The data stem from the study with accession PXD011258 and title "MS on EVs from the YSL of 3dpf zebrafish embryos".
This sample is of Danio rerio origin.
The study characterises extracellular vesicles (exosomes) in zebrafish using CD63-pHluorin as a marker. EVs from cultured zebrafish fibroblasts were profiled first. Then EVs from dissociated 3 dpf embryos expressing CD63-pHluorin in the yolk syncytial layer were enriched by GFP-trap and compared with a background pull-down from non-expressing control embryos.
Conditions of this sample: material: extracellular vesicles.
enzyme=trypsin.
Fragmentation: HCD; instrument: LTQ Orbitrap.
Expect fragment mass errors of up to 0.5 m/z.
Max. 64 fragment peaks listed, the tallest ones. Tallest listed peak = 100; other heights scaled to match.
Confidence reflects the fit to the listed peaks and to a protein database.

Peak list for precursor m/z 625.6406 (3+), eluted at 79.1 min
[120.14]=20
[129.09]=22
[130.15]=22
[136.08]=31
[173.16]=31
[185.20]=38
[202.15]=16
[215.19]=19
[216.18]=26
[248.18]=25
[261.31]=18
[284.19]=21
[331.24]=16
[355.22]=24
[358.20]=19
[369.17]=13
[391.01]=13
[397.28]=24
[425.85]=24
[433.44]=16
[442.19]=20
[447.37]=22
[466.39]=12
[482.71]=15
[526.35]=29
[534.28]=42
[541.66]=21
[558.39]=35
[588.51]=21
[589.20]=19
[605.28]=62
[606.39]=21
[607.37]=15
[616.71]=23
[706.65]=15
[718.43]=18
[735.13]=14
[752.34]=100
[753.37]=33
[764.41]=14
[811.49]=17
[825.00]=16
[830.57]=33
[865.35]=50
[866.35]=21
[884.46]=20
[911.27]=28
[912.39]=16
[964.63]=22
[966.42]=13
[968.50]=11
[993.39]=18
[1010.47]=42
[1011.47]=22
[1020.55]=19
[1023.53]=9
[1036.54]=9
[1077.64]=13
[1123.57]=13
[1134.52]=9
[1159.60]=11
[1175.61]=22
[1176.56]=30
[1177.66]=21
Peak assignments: [(248.18, "y2"), (534.28, "y5"), (605.28, "y6"), (752.34, "y7"), (865.35, "y8"), (433.44, "y8++"), (964.63, "y9"), (482.71, "y9++"), (1077.64, "y10"), (1134.52, "y11"), (830.57, "y15++"), (216.18, "b2"), (331.24, "b3"), (1010.47, "b9"), (1123.57, "b10"), (129.09, "y1-H2O"), (447.37, "b8-H2O++"), (120.14, "F immonium"), (606.39, "y6 iso1"), (753.37, "y7 iso1"), (866.35, "y8 iso1"), (1011.47, "b9 iso1")]
Proposed peptides:
#1 NTDIC[Carbamidomethyl]HGLVIFAGNDTK (prob. 99%)
Modified residues: carbamidomethylation on C5 | Chemical formula: C80H127N23O27S | Theoretical neutral mass: 1873.8992 Da | Intensity explained: 44% | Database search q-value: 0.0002 | Source protein: Phospholipid-transporting ATPase (atp8b1, E7FFK0) | Residues: 296-312 | Neutral mass: 1873.900 Da